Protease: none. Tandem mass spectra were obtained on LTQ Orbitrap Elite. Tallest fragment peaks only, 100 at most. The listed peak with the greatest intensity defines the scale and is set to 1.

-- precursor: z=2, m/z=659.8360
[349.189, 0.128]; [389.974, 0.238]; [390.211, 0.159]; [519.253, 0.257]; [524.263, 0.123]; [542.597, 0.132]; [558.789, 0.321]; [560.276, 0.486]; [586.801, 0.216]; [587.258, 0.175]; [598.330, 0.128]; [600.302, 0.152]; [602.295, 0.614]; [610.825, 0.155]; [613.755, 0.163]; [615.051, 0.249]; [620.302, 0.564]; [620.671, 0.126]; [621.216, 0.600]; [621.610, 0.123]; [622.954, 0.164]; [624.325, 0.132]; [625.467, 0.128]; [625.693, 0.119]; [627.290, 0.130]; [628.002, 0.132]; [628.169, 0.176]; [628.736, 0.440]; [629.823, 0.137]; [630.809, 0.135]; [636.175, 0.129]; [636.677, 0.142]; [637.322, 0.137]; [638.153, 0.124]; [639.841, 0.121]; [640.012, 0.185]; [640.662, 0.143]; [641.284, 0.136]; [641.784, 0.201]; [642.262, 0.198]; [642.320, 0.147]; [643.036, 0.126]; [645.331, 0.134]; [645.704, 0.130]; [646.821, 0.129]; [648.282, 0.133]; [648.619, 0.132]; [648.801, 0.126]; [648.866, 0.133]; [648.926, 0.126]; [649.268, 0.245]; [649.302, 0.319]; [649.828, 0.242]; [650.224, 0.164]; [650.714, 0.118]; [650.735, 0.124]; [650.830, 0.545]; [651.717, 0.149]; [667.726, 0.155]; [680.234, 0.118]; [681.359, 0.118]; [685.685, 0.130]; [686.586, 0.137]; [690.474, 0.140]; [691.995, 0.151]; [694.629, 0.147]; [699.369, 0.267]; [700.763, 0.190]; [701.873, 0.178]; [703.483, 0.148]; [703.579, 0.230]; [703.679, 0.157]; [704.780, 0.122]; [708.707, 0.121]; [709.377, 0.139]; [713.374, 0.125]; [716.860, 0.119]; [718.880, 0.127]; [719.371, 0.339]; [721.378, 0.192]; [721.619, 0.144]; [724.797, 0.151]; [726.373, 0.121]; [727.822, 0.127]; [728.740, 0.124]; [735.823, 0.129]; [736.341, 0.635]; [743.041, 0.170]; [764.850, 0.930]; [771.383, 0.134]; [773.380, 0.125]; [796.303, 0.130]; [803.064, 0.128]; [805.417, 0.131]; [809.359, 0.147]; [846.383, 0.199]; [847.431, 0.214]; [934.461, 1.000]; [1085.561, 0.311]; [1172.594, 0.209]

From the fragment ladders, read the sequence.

Precursor at m/z 659.8360 and 2+, hence neutral mass 1317.657 Da.

y ladder from the C-terminus, baseline water + proton = 19.018:
y ion 390.211: +371.193 = a stretch of undetermined residues
y ion 519.253: +129.042 = E
y ion 620.302: +101.049 = T
y ion 719.371: +99.069 = V
y ion 847.431: +128.060 = Q
y ion 934.461: +87.030 = S
Subtracting the last y ion from MH+: 384.20 = a stretch of undetermined residues

Starting from a proton (1.007), the b series reads from the N-terminus:
b ion 600.302: +599.295 = a stretch of undetermined residues
b ion 699.369: +99.067 = V
b ion 1085.561: +386.192 = a stretch of undetermined residues
b ion 1172.594: +87.033 = S
Mass difference, last b ion to MH+ minus H2O: 128.06 = Q

b 1085.561 plus y 390.211 differs from the neutral mass plus two protons by 156.10 = R

Partial sequence: {384.20}SQVTERSQ.

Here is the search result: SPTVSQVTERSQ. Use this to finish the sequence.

384.20 = SPTV (calculated 384.201)
Whole peptide: calculated 1317.652 Da, measured 1317.657.

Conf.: secure
Assignments: 390.211 y3, 519.253 y4, 558.789 y10-18^2, 586.801 b11^2, 600.302 b6, 602.295 y5-18, 620.302 y5, 650.830 precursor-18^2, 681.359 b7-18, 699.369 b7, 719.371 y6, 847.431 y7, 934.461 y8, 1085.561 b10, 1172.594 b11